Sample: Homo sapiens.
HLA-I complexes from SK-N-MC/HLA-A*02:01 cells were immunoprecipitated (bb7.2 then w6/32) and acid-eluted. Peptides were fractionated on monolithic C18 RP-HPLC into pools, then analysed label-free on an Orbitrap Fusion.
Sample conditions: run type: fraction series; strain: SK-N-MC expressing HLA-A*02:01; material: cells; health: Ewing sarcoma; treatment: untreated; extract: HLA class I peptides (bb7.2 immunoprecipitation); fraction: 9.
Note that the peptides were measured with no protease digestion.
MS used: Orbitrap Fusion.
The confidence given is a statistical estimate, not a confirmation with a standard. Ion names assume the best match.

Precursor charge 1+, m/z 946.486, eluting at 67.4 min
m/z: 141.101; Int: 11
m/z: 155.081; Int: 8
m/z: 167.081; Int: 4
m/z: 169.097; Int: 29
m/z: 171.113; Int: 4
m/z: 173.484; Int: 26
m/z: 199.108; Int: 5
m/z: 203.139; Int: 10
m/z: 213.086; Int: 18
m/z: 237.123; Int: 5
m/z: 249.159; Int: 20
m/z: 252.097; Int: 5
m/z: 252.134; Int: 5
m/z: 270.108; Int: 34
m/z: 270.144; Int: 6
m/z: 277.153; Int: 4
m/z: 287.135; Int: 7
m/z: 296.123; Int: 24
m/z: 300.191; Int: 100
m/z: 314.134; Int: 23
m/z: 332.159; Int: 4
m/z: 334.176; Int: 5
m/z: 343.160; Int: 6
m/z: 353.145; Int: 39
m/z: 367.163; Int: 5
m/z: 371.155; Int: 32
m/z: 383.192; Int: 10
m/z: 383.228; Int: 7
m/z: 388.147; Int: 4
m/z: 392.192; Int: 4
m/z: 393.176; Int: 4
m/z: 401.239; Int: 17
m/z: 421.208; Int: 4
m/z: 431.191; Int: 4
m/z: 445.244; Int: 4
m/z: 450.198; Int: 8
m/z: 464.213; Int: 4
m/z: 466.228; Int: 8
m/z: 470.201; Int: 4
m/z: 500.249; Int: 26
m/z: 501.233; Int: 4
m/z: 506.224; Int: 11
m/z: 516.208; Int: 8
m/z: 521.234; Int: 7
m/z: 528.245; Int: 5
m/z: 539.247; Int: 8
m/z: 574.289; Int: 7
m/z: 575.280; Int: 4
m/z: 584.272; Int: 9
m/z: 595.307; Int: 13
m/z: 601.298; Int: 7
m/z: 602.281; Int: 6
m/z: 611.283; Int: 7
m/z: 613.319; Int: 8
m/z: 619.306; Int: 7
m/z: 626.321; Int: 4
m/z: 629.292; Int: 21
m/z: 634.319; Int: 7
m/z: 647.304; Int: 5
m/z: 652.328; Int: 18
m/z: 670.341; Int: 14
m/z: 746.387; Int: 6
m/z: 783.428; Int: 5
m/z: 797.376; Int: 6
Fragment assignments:
203.139  y(2)
300.191  y(3)
401.239  y(4)
613.319  y(6)
670.341  y(7)
783.428  y(8)
277.153  b(2)
334.176  b(3)
647.304  b(6)
383.228  y(4)-18
595.307  y(6)-18
652.328  y(7)-18
528.245  b(5)-18
629.292  b(6)-18
797.376  b(8)-18
249.159  a(2)
619.306  a(6)
252.134  int TPA-18
270.108  int GPD
270.144  int TPA
296.123  int PDT-18
314.134  int PDT
371.155  int GPDT
383.192  int LGPD
Likeliest peptide: YLGPDTPAL (medium); alternatively YIGPDTPAL (very low)
Measured neutral mass: 945.479 Da